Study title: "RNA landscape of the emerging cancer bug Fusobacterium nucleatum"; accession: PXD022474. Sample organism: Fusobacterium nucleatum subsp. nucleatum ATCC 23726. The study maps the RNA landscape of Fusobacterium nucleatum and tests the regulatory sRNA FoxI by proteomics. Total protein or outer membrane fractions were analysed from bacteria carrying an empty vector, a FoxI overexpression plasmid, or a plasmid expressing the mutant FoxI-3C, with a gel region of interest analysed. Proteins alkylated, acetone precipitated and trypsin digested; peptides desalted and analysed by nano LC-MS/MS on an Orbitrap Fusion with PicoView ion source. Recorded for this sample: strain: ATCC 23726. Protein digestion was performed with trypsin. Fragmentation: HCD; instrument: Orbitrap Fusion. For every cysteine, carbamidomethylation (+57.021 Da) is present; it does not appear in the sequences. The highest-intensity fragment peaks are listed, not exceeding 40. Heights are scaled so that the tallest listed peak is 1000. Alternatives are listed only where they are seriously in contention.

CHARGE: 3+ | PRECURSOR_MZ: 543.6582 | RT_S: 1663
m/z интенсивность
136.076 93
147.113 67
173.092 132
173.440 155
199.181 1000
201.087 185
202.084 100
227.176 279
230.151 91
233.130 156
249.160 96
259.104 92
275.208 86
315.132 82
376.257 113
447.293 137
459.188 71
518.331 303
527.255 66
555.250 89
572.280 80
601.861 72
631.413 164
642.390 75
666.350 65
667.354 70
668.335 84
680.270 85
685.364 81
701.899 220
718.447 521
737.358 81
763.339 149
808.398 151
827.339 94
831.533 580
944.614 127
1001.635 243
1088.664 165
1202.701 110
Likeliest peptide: IIAENSGILSIAATKK
Match confidence: firm
PTMs: none
Elemental formula: C72H129N19O23
Monoisotopic mass: 1627.9509 Da
Precursor error: +1.2 ppm
Bonds covered: 13 of 15
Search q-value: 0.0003
Taxon: Fusobacterium nucleatum
Order taken from the database: A3-E4
Fragment annotation: {"147.113": "y1", "173.092": "internal-AT", "199.181": "a2", "201.087": "internal-AE", "202.084": "internal-NS", "227.176": "b2", "230.151": "internal-TK", "259.104": "internal-NSG", "275.208": "y2", "315.132": "internal-AEN", "376.257": "y3", "447.293": "y4", "518.331": "y5", "601.861": "y12++", "631.413": "y6", "701.899": "y14++", "718.447": "y7", "831.533": "y8", "944.614": "y9", "1001.635": "y10", "1088.664": "y11", "1202.701": "y12"}